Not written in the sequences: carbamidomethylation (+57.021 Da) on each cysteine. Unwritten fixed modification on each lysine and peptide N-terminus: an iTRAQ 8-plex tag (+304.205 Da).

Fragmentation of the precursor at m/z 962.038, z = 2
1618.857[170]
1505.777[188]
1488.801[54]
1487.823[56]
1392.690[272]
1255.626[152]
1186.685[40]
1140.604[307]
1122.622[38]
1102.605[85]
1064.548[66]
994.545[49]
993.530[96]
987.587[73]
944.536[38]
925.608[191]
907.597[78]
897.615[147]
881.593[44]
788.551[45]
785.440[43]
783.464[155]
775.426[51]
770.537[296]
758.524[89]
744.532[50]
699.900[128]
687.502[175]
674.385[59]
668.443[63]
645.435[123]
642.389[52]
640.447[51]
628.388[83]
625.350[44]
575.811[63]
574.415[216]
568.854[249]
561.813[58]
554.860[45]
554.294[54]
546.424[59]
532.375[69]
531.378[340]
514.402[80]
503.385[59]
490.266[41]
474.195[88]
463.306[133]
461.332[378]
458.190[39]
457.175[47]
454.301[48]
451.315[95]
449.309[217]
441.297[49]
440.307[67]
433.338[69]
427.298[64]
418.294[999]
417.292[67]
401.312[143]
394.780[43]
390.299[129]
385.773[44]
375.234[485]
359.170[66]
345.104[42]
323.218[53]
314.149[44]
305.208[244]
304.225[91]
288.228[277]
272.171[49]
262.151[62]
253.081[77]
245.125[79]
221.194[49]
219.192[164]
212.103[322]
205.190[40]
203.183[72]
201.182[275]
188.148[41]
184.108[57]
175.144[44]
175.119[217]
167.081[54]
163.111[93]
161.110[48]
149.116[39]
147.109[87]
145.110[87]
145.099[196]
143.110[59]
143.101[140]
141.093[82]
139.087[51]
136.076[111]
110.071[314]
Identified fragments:
y1 +R 175.119
y2 +S 262.151
y3 +I 375.234
y4 +D 490.266
y6 +AL 674.385
y9 +GYV 993.530
y10 +F 1140.604
y11 +D 1255.626
y12 +H 1392.690
y13 +I 1505.777
b1 +L 418.294
b2 +I 531.378
b3 +H 668.443
b4 +D 783.464
b7²⁺ +FGY 575.811
b8²⁺ +V 625.350
y2-NH3 245.125
a1 390.299
a2 503.385
a3 640.447
immonium H 110.071
immonium Y 136.076
Sequence: LIHDFGYVALDISR (confidence 99%)
PTMs: only the fixed ones
Formula: C82[13C]7H139N22[15N]O24
Monoisotopic mass: 1922.0569 Da
Cleavages seen: 11 of 13
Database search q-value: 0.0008
Order taken from the database: G6-Y7, A9-L10

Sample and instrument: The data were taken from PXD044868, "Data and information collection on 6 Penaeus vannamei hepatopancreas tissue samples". The sample comes from Penaeus vannamei. Experimental condition: material: hepatopancreas; treatment: white spot syndrome virus infection; time: 12 h post infection. The proteins were cleaved with trypsin. Tandem mass spectra were obtained on Q Exactive HF.